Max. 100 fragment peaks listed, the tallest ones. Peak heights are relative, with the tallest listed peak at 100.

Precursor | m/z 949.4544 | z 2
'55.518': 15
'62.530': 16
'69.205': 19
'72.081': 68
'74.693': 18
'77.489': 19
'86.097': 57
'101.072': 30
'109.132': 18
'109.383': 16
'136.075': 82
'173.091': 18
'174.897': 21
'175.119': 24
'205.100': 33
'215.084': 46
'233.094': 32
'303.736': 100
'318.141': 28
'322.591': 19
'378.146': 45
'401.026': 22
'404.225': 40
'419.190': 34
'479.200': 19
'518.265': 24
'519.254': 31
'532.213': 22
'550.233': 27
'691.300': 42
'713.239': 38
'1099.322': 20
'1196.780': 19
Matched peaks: {"y1": 175.119, "y3": 404.225, "y4": 519.254, "y6": 691.300, "b2": 233.094, "b2-H2O": 215.084, "b3-H2O": 378.146, "b4-H2O": 479.200, "b5-H2O": 550.233, "a2": 205.100, "internal TA": 173.091, "Imm-V": 72.081, "Imm-L/I": 86.097, "Imm-Q": 101.072, "Imm-Y": 136.075}
Candidates, best first:
  MTYTAVNEILAGDDQTR: fairly high, 90%
Mods: none; Chemical formula: C79H128N22O30S; Share of listed intensity explained: 56%; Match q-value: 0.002; Source protein: Ribonuclease R (rnr, A0ABN9YU02); Precursor neutral mass: 1896.894 Da

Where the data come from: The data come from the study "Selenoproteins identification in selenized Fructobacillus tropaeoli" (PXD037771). The sample material stems from Fructobacillus tropaeoli. Sample conditions: strain: CRL 2034; material: cell-free extract; medium: MRSf; time: 24 h growth; extract: size-exclusion chromatography selenium peak fraction, trypsin digest. The proteins had been digested by trypsin. Acquisition details: instrument Q Exactive HF, fragmentation HCD.